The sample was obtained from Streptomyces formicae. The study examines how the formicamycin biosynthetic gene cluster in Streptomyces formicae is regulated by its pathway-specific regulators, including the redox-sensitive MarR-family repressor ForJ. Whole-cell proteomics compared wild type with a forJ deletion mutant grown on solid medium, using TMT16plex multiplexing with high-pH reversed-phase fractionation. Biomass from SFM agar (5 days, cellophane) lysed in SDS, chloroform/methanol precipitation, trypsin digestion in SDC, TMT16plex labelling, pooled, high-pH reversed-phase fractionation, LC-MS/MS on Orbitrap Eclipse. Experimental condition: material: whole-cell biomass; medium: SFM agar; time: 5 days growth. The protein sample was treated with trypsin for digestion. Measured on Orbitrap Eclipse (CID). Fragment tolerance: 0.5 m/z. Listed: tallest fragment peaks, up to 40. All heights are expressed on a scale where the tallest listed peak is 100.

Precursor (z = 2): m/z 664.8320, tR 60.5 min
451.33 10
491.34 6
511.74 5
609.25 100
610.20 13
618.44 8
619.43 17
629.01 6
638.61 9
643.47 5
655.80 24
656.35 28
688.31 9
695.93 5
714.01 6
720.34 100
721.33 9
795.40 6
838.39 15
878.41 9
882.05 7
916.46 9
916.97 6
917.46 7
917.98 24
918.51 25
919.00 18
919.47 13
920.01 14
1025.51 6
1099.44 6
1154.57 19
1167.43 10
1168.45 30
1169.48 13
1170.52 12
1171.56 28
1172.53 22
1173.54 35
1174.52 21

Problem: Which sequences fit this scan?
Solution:
1. (+304.21)-WNDGTFER	0.95

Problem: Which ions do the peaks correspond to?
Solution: 451.33 y3, 491.34 b1, 609.25 y5, 610.20 y5 M+1, 655.80 parent-H2O++, 720.34 b3, 721.33 b3 M+1, 838.39 y7, 878.41 b5, 1025.51 b6, 1154.57 b7

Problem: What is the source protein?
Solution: Secreted protein (KY5_1452c, A0A291Q3X7), residues 176 to 183.

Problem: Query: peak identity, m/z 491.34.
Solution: The signal at m/z 491.34 corresponds to b1, namely the first residue (W), charge 1+.

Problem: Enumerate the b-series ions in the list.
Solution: b1, b3, b5, b6 and b7.

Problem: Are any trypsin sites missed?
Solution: There are none.